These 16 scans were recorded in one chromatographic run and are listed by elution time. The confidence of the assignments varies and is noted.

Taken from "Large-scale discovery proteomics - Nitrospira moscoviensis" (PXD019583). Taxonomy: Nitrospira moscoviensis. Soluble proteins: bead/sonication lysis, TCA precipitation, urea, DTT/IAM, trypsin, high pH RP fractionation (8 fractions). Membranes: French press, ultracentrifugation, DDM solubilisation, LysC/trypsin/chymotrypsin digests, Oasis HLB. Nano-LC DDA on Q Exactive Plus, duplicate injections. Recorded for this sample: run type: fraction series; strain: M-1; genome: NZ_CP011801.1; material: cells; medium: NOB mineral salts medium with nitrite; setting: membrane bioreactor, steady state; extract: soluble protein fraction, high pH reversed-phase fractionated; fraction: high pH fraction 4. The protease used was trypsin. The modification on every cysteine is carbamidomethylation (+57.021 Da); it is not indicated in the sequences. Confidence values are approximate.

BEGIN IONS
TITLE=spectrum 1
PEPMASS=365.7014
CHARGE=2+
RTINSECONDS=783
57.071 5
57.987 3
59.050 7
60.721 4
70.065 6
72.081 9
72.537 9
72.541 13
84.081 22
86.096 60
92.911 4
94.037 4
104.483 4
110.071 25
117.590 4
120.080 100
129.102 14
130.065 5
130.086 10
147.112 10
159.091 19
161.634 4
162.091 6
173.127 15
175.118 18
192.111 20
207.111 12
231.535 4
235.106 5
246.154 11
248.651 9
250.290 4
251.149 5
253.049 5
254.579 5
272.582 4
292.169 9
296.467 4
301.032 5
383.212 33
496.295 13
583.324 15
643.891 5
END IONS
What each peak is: none
Putative peptide: no confident match
Precursor neutral mass: 729.388 Da

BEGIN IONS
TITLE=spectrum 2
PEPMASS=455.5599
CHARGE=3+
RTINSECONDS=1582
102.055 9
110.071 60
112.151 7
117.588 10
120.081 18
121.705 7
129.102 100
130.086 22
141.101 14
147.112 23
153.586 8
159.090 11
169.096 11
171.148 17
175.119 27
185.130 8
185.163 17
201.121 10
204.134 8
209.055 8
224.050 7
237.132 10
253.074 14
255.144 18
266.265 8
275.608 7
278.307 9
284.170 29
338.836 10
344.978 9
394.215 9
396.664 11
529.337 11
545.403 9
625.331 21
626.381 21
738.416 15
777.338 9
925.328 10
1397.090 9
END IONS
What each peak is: none
Putative peptide: no reliable match
Precursor neutral mass: 1363.658 Da

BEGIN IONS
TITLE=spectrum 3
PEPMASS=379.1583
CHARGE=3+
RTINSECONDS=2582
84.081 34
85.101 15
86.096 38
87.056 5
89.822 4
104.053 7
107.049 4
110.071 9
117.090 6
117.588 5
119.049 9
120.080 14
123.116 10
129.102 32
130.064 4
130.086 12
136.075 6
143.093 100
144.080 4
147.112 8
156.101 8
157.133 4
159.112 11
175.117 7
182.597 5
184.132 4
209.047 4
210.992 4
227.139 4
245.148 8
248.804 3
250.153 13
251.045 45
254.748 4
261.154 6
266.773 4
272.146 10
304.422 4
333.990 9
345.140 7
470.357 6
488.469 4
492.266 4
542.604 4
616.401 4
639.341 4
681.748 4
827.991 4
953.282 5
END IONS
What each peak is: none
Putative peptide: unidentified
Precursor neutral mass: 1134.453 Da

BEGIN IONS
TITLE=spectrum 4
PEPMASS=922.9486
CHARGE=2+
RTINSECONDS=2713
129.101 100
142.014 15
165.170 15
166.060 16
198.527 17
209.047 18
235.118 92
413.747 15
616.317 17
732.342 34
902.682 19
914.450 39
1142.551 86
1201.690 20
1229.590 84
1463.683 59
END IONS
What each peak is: {"732.34": "y5", "1142.55": "y9", "1229.59": "y10 +S", "1463.68": "y12 +PH", "616.32": "b6", "914.45": "p-NH3++", "235.12": "internal-PH"}
Putative peptide: (pyro)-QAAKPHSPAELEQWNR
Chance of being right: 0.90
Formula: C81H121N25O25 | Precursor neutral mass: 1843.883 Da

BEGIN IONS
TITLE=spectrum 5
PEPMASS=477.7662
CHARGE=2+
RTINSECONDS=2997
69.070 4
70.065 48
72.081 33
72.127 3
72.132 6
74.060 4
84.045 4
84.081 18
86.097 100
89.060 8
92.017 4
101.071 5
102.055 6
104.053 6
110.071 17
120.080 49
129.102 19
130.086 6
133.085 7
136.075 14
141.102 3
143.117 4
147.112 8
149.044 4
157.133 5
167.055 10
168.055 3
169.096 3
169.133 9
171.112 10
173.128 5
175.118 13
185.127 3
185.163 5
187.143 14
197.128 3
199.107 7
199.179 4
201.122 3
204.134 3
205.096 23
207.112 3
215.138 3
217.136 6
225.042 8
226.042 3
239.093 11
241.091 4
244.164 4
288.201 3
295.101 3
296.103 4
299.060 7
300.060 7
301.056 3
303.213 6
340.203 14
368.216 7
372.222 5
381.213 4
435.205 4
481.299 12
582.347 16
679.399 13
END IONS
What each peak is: none
Putative peptide: unidentified
Precursor neutral mass: 953.518 Da

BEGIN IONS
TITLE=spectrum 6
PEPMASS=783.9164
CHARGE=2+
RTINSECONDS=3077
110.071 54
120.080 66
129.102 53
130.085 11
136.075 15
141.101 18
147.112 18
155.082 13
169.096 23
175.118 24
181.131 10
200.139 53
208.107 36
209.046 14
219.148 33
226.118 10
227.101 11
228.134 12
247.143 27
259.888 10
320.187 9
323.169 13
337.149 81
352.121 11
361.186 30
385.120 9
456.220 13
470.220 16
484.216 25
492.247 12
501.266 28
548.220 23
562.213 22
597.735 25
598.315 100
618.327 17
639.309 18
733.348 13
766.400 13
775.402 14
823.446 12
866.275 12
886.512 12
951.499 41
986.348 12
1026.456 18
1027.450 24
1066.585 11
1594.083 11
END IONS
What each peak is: {"147.11": "y1 +K", "501.27": "y4 +PQE", "598.32": "y5 +P", "226.12": "b2 +QP", "1066.59": "b9", "129.10": "y1-H2O", "130.09": "y1-NH3", "208.11": "b2-H2O", "337.15": "b3-NH3", "484.22": "b4-NH3", "823.45": "b7-H2O", "951.50": "b8-H2O", "775.40": "p-NH3++", "323.17": "internal-QPP", "120.08": "imm F"}
Putative peptide: QPQFVQIQPPQEK
Chance of being right: 0.75
Also possible: other - 0.25
Precursor neutral mass: 1565.818 Da

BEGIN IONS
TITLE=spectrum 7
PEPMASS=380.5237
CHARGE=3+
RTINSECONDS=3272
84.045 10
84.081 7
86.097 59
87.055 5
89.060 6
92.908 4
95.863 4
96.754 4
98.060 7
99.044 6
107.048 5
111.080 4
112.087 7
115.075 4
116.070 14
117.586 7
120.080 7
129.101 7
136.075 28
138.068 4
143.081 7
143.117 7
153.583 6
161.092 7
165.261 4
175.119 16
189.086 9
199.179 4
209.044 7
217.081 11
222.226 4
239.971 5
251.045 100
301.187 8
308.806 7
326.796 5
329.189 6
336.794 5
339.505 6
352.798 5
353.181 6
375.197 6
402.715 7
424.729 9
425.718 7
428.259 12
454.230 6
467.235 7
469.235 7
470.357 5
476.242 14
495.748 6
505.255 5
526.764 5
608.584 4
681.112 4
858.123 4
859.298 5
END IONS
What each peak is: none
Putative peptide: unknown
Precursor neutral mass: 1138.549 Da

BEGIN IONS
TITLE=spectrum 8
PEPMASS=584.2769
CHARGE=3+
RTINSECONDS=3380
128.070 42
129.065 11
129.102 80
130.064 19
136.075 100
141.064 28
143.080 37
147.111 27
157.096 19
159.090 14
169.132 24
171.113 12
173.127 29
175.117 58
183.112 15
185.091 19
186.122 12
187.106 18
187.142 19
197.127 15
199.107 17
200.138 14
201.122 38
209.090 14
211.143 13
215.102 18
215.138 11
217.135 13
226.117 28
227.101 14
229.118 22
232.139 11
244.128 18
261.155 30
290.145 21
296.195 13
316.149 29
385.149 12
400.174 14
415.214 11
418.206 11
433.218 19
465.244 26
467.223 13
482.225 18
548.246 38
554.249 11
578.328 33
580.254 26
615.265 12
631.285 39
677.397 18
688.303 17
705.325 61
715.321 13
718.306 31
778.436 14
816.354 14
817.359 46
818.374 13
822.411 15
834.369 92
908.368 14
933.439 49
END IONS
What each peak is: none
Putative peptide: unidentified
Precursor neutral mass: 1749.809 Da
A peptide near this m/z would explain some peaks: RFEM(ox)YNDTVLGFNK/3 at m/z 583.94, with y1 147.11, y2 261.16, b3 433.22, y4 465.24, y5 578.33, b4 580.25, y6 677.40

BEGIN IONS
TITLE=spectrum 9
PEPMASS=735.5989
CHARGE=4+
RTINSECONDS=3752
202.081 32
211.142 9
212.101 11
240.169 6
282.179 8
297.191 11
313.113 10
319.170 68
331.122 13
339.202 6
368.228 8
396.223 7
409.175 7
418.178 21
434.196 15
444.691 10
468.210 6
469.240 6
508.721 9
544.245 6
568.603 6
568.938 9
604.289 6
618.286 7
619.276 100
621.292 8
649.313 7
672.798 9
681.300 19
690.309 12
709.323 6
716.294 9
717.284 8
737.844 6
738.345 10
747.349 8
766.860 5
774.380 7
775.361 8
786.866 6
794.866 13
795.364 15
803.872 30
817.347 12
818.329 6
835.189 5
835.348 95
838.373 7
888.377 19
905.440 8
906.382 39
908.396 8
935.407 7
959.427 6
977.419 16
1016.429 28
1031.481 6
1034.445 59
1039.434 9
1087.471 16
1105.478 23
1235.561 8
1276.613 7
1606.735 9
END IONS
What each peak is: none
Putative peptide: no reliable match
Precursor neutral mass: 2938.366 Da

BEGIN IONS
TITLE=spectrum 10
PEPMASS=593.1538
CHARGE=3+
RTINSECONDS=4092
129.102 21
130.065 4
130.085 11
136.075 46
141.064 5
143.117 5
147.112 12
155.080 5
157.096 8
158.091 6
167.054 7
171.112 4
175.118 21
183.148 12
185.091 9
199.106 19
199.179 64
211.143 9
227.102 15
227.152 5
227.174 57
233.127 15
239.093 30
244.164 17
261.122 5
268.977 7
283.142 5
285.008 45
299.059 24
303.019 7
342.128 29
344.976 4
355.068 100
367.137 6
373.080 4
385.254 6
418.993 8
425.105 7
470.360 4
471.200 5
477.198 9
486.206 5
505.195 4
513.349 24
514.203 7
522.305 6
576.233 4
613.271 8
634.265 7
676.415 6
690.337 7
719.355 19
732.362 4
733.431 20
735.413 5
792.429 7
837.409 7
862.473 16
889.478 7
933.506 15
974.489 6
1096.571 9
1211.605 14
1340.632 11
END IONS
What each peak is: none
Putative peptide: unknown
Precursor neutral mass: 1776.440 Da
A peptide near this m/z would explain some peaks: ILLPEDYAEGYPLRK/3 at m/z 592.98, with y1 147.11, b2 227.17, y4 513.35, y5 676.42, y6 733.43, y7 862.47, y9 1096.57, y10 1211.61

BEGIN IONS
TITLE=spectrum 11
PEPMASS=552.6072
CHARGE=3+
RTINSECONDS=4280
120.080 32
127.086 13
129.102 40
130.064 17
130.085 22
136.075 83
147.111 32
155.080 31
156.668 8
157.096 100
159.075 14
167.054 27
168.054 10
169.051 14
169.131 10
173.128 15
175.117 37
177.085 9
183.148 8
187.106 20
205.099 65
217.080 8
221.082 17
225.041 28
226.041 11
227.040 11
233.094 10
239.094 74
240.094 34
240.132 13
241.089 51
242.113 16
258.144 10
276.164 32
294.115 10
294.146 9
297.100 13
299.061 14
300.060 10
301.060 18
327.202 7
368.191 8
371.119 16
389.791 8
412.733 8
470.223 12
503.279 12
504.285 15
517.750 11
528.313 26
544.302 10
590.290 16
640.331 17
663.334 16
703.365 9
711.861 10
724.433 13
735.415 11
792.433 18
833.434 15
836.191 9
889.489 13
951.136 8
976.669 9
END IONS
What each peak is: none
Putative peptide: no confident match
Precursor neutral mass: 1654.800 Da

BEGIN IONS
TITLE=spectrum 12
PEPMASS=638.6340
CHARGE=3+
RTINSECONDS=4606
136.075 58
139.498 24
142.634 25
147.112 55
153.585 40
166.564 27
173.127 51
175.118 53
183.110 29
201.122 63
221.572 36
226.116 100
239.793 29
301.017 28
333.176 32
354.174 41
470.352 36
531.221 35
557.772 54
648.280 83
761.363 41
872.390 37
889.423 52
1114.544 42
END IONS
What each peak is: none
Putative peptide: none found
Precursor neutral mass: 1912.880 Da

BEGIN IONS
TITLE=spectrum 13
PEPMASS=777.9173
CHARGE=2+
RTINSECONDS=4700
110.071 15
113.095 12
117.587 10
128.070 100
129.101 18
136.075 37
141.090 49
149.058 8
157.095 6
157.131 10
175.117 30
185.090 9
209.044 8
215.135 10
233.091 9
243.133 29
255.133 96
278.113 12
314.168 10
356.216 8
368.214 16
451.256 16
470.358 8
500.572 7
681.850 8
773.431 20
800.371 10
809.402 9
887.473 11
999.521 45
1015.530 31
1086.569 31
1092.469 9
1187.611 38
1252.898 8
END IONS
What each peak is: none
Putative peptide: not identified
Precursor neutral mass: 1553.820 Da

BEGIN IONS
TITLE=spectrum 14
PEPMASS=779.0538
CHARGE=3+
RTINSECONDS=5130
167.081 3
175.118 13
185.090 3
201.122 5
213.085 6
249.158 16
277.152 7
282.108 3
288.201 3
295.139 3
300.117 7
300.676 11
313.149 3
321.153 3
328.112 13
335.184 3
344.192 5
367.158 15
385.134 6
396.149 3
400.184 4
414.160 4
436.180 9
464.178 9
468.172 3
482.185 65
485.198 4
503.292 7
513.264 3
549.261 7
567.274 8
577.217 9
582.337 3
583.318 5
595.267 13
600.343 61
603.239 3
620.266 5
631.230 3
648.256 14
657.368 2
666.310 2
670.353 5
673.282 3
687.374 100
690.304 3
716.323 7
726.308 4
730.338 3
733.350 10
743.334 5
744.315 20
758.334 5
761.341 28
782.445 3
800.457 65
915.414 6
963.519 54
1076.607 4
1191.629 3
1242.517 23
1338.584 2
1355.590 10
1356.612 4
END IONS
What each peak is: none
Putative peptide: unassigned
Precursor neutral mass: 2334.140 Da

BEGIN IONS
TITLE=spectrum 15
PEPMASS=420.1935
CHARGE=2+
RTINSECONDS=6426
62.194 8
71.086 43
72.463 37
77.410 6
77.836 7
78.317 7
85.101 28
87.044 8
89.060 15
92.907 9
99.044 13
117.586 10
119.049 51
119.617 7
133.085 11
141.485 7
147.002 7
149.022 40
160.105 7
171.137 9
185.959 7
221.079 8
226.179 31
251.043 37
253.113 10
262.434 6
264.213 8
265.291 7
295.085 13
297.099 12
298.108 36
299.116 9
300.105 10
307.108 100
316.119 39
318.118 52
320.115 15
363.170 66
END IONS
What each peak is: none
Putative peptide: none found
Precursor neutral mass: 838.372 Da

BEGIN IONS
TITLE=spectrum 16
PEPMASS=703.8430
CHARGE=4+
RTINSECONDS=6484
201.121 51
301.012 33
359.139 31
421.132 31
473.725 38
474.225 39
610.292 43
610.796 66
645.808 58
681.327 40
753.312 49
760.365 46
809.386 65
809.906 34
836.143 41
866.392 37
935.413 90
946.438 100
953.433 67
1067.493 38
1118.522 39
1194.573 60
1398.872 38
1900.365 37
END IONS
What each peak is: none
Putative peptide: no reliable match
Precursor neutral mass: 2811.343 Da
A peptide near this m/z would explain some peaks: TLNHGDDISLQVVEATTAHQQYGTGR/4 at m/z 703.59, with y6 681.33, b7 753.31, y7 809.39, b9 953.43, b11 1194.57